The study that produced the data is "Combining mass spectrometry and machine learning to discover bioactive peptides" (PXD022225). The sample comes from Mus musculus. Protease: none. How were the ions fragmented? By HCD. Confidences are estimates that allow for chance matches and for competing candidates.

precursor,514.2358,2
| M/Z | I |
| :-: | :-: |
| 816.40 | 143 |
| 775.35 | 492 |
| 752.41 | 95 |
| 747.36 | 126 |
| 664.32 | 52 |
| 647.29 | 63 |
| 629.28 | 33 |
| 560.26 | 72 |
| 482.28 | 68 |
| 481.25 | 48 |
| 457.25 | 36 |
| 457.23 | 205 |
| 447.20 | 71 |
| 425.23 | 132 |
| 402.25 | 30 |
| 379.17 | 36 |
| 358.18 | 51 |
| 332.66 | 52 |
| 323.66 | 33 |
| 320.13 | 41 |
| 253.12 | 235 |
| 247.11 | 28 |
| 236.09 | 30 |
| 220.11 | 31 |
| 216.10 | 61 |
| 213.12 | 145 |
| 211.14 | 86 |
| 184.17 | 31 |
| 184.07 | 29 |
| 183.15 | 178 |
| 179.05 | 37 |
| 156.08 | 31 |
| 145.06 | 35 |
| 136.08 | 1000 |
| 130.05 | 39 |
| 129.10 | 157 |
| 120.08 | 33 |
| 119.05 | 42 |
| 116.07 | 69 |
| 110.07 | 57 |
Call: SNRVCSQYA
Estimated confidence: very high, 99%
Lower-ranked matches: none in contention
Molecular formula: C41H66N14O15S
Calculated mass: 1026.4553 Da
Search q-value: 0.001
Measured neutral mass: 1026.457 Da
Interpreted peaks: immonium Y (136.08), b2-H2O (184.07), internal SQ (216.10), y2 (253.12), b3 (358.18), b7-H2O²⁺ (379.17), b4 (457.25), b5 (560.26), b6-H2O (629.28), b6 (647.29), a7 (747.36), b7 (775.35)